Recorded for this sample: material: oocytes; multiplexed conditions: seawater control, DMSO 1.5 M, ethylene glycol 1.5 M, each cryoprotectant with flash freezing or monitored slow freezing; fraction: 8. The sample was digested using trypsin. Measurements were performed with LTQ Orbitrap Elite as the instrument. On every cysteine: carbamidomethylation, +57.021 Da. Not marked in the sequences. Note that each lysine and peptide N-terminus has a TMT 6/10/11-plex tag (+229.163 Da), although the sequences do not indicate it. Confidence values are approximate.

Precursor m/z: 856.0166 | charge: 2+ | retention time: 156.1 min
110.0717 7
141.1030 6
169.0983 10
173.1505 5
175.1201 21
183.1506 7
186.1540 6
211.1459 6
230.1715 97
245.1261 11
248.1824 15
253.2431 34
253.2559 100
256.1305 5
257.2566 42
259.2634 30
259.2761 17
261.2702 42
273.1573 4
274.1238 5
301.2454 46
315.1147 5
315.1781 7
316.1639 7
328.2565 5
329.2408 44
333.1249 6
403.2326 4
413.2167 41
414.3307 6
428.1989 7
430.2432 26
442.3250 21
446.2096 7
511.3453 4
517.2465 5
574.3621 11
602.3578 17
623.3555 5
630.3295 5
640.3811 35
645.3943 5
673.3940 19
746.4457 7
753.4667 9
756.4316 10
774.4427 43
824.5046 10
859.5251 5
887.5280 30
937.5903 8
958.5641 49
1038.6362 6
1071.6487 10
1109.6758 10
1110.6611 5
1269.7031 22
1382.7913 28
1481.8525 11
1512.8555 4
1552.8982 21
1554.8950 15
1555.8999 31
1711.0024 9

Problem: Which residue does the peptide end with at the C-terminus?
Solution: Arginine, i.e. R.

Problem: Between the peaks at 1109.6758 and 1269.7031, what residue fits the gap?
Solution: Peak-to-peak difference 160.0273; matches cysteine (C) with carbamidomethylation, residue mass 160.0306.

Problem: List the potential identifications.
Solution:
1. VLCATLAIPIPASR	99%

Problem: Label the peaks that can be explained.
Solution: 175.1201: y1 +R | 430.2432: y4 +PAS | 640.3811: y6 +PI | 753.4667: y7 +I | 824.5046: y8 +A | 937.5903: y9 +L | 1038.6362: y10 +T | 1109.6758: y11 +A | 1269.7031: y12 +C | 1382.7913: y13 +L | 329.2408: b1 +V | 442.3250: b2 +L | 602.3578: b3 +C | 673.3940: b4 +A | 774.4427: b5 +T | 887.5280: b6 +L | 958.5641: b7 +A | 1071.6487: b8 +I | 245.1261: y2-NH3 | 315.1781: y3-H2O | 316.1639: y3-NH3 | 413.2167: y4-NH3 | 623.3555: y6-NH3 | 756.4316: b5-H2O | 301.2454: a1 | 414.3307: a2 | 574.3621: a3 | 746.4457: a5 | 141.1030: PA-CO internal | 169.0983: PA internal | 183.1506: IP-CO internal | 211.1459: IP internal | 256.1305: PAS internal | 274.1238: LC internal | 315.1147: CAT-H2O internal | 333.1249: CAT internal | 446.2096: LCAT internal | 230.1715: whole tag